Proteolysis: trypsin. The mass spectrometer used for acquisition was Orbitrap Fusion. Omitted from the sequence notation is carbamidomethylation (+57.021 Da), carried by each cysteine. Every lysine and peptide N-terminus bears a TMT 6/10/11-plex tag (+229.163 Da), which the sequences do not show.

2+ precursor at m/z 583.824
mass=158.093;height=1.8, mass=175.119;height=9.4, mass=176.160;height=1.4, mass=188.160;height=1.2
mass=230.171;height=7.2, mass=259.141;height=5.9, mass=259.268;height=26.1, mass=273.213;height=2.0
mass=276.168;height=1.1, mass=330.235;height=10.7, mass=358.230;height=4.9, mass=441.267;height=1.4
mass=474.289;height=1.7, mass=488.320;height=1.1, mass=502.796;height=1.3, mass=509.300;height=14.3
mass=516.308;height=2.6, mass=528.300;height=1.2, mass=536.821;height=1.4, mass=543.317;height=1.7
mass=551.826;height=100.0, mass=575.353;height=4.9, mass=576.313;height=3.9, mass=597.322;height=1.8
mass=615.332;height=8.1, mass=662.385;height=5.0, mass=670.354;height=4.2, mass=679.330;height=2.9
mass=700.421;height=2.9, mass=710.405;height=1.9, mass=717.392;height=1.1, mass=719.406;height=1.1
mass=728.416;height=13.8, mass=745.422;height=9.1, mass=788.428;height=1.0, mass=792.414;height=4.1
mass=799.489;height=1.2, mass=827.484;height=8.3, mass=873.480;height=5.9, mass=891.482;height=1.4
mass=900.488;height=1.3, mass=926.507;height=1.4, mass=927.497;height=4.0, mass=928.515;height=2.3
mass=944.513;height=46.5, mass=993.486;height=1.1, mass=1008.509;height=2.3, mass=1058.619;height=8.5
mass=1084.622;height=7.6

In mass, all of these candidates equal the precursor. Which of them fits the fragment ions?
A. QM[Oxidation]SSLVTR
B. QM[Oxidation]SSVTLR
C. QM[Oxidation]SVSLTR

A fits best.

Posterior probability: 99%
Peak labels:
mz,ion
158.093,y1-17
175.119,y1
230.171,whole tag
259.141,y2-17
276.168,y2
330.235,a1
358.230,b1
441.267,b2-64
488.320,y4
528.300,b3-64
551.826,parent-64^2
575.353,y5
615.332,b4-64
662.385,y6
679.330,b4
728.416,b5-64
745.422,y7-64
792.414,b5
827.484,b6-64
873.480,b6-18
891.482,b6